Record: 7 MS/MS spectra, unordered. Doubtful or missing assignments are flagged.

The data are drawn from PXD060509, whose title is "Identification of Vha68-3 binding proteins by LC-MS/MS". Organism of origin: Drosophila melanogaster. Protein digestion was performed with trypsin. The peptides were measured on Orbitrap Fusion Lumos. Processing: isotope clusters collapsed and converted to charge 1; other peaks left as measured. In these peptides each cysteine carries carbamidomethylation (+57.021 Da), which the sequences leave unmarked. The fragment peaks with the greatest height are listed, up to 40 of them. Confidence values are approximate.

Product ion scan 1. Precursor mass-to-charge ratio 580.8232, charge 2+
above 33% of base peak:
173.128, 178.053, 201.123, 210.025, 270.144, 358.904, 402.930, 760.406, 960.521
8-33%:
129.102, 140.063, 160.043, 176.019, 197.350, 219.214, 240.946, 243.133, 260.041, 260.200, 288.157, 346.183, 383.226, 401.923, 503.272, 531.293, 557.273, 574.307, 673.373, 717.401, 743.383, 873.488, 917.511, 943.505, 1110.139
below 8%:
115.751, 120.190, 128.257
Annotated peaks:
a2 173.128
b2 201.123
b3-H2O 270.144
b3 288.157
b5 531.293
b7 717.401
y8 873.488
y9-NH3 943.505
y9 960.521
Candidates, best first:
#1 SLSSRSVAPTR | low, 55%

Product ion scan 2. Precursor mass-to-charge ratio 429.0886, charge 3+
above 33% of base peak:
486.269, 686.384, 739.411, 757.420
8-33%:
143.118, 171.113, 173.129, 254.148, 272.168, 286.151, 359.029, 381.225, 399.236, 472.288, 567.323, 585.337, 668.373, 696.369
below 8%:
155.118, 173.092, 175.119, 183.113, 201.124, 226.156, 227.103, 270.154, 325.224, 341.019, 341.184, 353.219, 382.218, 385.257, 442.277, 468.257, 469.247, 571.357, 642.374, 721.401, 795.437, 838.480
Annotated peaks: no assignments
Candidates, best first: none found

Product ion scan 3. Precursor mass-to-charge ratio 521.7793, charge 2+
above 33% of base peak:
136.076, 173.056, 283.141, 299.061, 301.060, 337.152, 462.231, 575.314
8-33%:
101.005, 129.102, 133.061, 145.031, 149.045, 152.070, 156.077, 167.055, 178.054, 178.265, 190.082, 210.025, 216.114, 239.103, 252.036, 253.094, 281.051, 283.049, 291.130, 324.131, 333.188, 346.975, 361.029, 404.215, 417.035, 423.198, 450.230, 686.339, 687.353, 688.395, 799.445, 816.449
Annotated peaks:
y3 333.188
b3-H2O 337.152
b4-H2O 450.230
y4 462.231
y5 575.314
y6 688.395
y7 816.449
Candidates, best first:
#1 EPQLIESAR | fairly high, 95%

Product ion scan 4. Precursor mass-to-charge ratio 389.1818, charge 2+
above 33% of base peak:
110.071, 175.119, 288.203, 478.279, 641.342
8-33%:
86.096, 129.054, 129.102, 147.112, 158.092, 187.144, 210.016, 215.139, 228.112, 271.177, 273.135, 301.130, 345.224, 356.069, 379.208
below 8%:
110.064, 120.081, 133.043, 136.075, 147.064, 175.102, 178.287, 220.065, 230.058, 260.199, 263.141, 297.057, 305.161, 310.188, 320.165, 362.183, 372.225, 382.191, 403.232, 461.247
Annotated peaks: no assignments
Candidates, best first: no peptide assigned

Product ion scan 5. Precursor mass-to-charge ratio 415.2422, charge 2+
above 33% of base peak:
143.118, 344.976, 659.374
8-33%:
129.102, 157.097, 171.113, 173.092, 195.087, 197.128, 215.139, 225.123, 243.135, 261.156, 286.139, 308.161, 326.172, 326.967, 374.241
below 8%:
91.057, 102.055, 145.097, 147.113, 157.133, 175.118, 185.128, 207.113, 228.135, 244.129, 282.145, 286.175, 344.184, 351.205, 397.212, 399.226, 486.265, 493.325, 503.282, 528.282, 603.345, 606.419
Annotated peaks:
imm. E 102.055
y1-H2O 129.102
a2 143.118
y1 147.113
b2 171.113
b3 228.135
y2-NH3 244.129
y2 261.156
internal GVE 286.139
y3 374.241
internal GVEL 399.226
y4 503.282
y6 659.374
Candidates, best first:
#1 AVGVELNK | fairly high, 95%

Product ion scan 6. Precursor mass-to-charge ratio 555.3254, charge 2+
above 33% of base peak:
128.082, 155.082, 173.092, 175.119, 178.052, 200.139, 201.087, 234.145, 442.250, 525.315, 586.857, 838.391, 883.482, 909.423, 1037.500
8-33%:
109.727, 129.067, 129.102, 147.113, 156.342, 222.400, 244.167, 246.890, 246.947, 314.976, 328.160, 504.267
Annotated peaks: no assignments
Candidates, best first: unidentified

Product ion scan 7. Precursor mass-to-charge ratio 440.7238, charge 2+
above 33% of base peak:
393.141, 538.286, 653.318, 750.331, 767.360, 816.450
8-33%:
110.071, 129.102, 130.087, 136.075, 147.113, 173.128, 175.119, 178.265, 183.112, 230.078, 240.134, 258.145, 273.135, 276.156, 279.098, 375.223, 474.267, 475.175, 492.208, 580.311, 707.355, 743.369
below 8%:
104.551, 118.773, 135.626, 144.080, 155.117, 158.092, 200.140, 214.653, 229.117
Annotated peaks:
y1-H2O 129.102
y1-NH3 130.087
imm. Y 136.075
y1 147.113
a2 200.140
internal VE 229.117
internal ND 230.078
y2-H2O 258.145
y2 276.156
internal DY 279.098
y3 375.223
internal NDY 393.141
internal NDYV 492.208
y4 538.286
y5 653.318
y6-NH3 750.331
y6 767.360
Candidates, best first:
#1 INDYVEK | high, 98%